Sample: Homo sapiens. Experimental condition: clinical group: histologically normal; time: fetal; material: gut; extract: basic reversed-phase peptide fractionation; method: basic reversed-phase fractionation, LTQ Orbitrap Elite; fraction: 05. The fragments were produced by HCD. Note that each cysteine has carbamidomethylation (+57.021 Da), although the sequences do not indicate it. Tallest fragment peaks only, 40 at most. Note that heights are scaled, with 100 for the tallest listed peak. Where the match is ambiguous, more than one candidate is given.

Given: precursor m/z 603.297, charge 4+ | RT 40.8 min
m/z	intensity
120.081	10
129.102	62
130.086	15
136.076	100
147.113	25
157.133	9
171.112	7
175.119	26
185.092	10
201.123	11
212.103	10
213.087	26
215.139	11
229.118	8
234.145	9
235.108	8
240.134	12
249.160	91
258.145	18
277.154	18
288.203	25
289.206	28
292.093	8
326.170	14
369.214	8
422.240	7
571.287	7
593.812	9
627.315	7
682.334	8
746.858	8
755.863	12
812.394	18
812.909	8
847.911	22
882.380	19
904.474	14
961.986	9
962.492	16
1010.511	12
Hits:
#1 YINPDLALEEKNKGNECFQK	90%
Mods: only the fixed ones
Matched intensity: 69%
Bond coverage: 7 of 19
Protein match: Stress-induced-phosphoprotein 1 (STIP1, P31948)
Taxon: Homo sapiens
Precursor neutral mass: 2409.159 Da
Peak labels:
| m/z | ion |
|---|---|
| 136.076 | imm Y |
| 249.160 | a2 |
| 129.102 | y1-H2O |
| 213.087 | int(PD) |
| 147.113 | y1 |
| 847.911 | y14 2+ |
| 882.380 | y7 |
| 812.394 | y13 2+ |
| 258.145 | y2-NH3 |
| 277.154 | b2 |
| 130.086 | y1-NH3 |
| 326.170 | int(PDL) |
| 755.863 | y12 2+ |
| 201.123 | int(DL-CO) |
| 212.103 | int(NP) |
| 120.081 | imm F |
| 185.092 | int(PD-CO) |
| 682.334 | y11-H2O 2+ |
| 229.118 | int(DL) |
| 746.858 | y12-H2O 2+ |
| 422.240 | y3 |